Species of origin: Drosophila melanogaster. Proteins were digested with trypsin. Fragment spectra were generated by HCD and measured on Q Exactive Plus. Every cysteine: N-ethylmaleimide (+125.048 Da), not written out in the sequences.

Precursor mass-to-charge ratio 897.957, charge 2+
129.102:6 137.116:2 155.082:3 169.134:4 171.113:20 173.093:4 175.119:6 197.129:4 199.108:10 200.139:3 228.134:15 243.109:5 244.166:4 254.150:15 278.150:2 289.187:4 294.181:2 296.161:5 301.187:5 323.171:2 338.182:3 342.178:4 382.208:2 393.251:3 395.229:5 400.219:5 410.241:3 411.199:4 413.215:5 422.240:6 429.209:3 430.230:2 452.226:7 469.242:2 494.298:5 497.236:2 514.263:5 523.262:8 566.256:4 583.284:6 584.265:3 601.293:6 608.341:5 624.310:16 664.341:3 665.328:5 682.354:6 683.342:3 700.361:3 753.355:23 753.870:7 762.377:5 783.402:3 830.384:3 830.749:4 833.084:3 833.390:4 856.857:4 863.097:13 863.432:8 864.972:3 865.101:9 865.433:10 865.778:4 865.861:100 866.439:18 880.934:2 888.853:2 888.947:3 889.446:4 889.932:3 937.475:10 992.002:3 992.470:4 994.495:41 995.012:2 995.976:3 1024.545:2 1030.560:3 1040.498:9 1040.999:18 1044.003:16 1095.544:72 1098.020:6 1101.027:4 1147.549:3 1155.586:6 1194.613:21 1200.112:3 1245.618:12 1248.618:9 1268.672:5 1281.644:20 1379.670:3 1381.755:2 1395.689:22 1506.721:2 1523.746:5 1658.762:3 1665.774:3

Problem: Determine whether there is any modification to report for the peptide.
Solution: None to report.

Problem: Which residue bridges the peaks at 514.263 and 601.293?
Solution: Gap: 87.030 | Match: serine (S) | Residue mass: 87.032

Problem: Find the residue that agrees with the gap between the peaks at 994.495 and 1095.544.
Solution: gap=101.049; residue=threonine (T); residue mass=101.048

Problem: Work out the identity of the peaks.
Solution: 175.119 -> y1, 338.182 -> y2, 452.226 -> y3, 523.262 -> y4, 624.310 -> y5, 753.355 -> y6, 866.439 -> y7, 937.475 -> y8, 469.242 -> y8²⁺, 994.495 -> y9, 1095.544 -> y10, 1194.613 -> y11, 1281.644 -> y12, 1395.689 -> y13, 1523.746 -> y14, 762.377 -> y14²⁺, 173.093 -> b2, 400.219 -> b4, 514.263 -> b5, 601.293 -> b6, 700.361 -> b7, 1506.721 -> y14-NH3, 753.870 -> y14-NH3²⁺, 155.082 -> b2-H2O, 254.150 -> b3-H2O, 382.208 -> b4-H2O, 497.236 -> b5-NH3, 583.284 -> b6-H2O, 584.265 -> b6-NH3, 682.354 -> b7-H2O, 683.342 -> b7-NH3, 783.402 -> b8-H2O, 1024.545 -> b11-H2O, 244.166 -> a3, 888.947 -> parent-H2O²⁺, 889.446 -> parent-NH3²⁺, 200.139 -> internal VQ-CO, 228.134 -> internal VQ, 243.109 -> internal QN, 342.178 -> internal VQN, 429.209 -> internal VQNS

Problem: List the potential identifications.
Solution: ATVQNSVTGALETANYR - confident

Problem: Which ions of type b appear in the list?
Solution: b2, b4, b5, b6 and b7.

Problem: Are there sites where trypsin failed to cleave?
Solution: There are none.

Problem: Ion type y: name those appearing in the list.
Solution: y1, y2, y3, y4, y5, y6, y7, y8, y9, y10, y11, y12, y13 and y14.

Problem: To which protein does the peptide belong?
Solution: procollagen-proline 4-dioxygenase (PH4alphaEFB, Q9VA69), residues 374 to 390.